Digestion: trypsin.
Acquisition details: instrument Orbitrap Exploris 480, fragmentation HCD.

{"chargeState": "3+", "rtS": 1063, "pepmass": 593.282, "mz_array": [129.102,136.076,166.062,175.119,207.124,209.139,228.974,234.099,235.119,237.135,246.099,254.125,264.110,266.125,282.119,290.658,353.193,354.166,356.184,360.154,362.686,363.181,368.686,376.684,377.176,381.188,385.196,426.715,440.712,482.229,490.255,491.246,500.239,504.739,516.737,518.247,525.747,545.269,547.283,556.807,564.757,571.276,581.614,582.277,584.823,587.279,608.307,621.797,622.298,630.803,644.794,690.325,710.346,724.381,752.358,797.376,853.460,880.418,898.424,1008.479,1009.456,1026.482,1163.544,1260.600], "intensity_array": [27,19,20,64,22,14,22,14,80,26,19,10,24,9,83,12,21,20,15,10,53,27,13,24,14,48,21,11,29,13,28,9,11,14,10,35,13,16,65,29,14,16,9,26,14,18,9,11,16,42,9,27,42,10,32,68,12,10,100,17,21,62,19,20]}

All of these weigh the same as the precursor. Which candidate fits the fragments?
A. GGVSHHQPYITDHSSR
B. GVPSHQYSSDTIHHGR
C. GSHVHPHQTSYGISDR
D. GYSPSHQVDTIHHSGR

C, i.e. GSHVHPHQTSYGISDR. Count the b and y ions that match: 2 for A, 1 for B, 19 for C and 1 for D.

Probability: 99%
Peaks accounted for:
| m/z | ion |
|---|---|
| 175.12 | y1+ |
| 377.18 | y3+ |
| 547.28 | y5+ |
| 710.35 | y6+ |
| 797.38 | y7+ |
| 898.42 | y8+ |
| 1026.48 | y9+ |
| 1163.54 | y10+ |
| 582.28 | y10++ |
| 1260.60 | y11+ |
| 630.80 | y11++ |
| 545.27 | y14+++ |
| 282.12 | b3+ |
| 381.19 | b4+ |
| 518.25 | b5+ |
| 752.36 | b7+ |
| 376.68 | b7++ |
| 880.42 | b8+ |
| 440.71 | b8++ |
| 644.79 | b12++ |
| 360.15 | y3-NH3+ |
| 1008.48 | y9-H2O+ |
| 1009.46 | y9-NH3+ |
| 504.74 | y9-H2O++ |
| 621.80 | y11-H2O++ |
| 690.33 | y12-H2O++ |
| 264.11 | b3-H2O+ |
| 363.18 | b4-H2O+ |
| 500.24 | b5-H2O+ |
| 482.23 | b9-H2O++ |
| 525.75 | b10-H2O++ |
| 254.13 | a3+ |
| 353.19 | a4+ |
| 490.26 | a5+ |
| 587.28 | parent-H2O+++ |
| 207.12 | internal HP-CO |
| 209.14 | internal HV-CO |
| 235.12 | internal HP |
| 237.14 | internal HV |
| 266.13 | internal HQ |
| 136.08 | immonium Y |
| 622.30 | y11-H2O++ isotope |